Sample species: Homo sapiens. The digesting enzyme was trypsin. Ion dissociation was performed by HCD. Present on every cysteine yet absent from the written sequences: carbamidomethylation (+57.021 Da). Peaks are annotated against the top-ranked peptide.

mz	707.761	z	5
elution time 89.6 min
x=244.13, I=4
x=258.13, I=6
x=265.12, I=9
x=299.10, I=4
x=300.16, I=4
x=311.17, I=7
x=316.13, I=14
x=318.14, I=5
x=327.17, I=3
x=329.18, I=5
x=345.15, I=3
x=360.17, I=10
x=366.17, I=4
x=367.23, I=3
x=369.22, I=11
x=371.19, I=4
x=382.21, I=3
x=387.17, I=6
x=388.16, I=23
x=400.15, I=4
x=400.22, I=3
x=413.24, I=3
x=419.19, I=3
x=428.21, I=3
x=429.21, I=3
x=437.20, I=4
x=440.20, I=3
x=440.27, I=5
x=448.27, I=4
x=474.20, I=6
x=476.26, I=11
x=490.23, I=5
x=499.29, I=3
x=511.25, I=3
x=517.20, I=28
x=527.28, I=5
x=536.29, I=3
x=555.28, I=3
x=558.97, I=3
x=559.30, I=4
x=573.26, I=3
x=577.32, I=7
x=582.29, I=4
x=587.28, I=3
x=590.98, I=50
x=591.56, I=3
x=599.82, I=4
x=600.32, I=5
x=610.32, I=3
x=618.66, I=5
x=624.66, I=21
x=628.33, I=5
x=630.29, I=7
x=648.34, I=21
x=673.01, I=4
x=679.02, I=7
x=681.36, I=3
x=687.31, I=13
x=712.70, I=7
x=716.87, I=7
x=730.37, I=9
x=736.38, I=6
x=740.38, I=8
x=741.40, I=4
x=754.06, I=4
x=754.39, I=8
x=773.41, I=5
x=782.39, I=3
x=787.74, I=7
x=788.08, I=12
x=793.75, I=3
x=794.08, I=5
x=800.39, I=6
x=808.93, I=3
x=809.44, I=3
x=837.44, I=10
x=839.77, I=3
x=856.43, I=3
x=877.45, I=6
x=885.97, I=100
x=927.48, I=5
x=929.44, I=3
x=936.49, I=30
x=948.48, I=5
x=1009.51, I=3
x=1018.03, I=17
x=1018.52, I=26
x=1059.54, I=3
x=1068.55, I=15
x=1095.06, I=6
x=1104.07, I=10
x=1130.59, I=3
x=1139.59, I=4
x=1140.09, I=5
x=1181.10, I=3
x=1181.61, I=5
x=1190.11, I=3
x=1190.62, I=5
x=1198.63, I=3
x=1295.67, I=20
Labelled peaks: 369.22 is y3, 440.27 is y4, 577.32 is y5, 740.38 is y6, 877.45 is y7, 948.48 is y8, 1198.63 is y10, 599.82 is y10++, 1295.67 is y11, 648.34 is y11++, 716.87 is y12++, 773.41 is y13++, 808.93 is y14++, 837.44 is y15++, 885.97 is y16++, 590.98 is y16+++, 936.49 is y17++, 624.66 is y17+++, 1018.03 is y18++, 679.02 is y18+++, 1068.55 is y19++, 712.70 is y19+++, 1104.07 is y20++, 736.38 is y20+++, 1139.59 is y21++, 1190.11 is y22++, 793.75 is y22+++, 388.16 is b3, 517.20 is b4, 630.29 is b5, 687.31 is b6, 800.39 is b7, 929.44 is b8, 927.48 is y17-H2O++, 1009.51 is y18-NH3++, 1059.54 is y19-H2O++, 1095.06 is y20-H2O++, 1130.59 is y21-H2O++, 1181.10 is y22-H2O++, 360.17 is a3, 244.13 is int TAA, 258.13 is int AW, 265.12 is int TY, 300.16 is int ELG, 316.13 is int WE, 327.17 is int TPGA, 329.18 is int AGVT, 366.17 is int TYT, 371.19 is int GIEA, 387.17 is int AWE, 413.24 is int ELGI, 419.19 is int YTPG, 429.21 is int WEL, 437.20 is int ATYT, 476.26 is int PGALH, 600.32 is y10++ isotope, 794.08 is y22+++ isotope, 809.44 is y14++ isotope, 1018.52 is y18++ isotope, 1140.09 is y21++ isotope, 1181.61 is y22-H2O++ isotope, 1190.62 is y22++ isotope
Candidate: [Carbamyl]-SAWELGIEAGVTAATYTPGALHPHLAHYHAPPR
Assignment confidence: 99%
Close rivals: nothing close
PTMs: carbamylation on the N-terminus
Monoisotopic mass: 3533.7593 Da
From protein: E3 ubiquitin-protein ligase Arkadia (RNF111, Q6ZNA4)
Position in protein: 806-838
Protein's organism: Homo sapiens
Order not shown by the fragments: S1-W3, A9-V11, H24-L25, P31-R33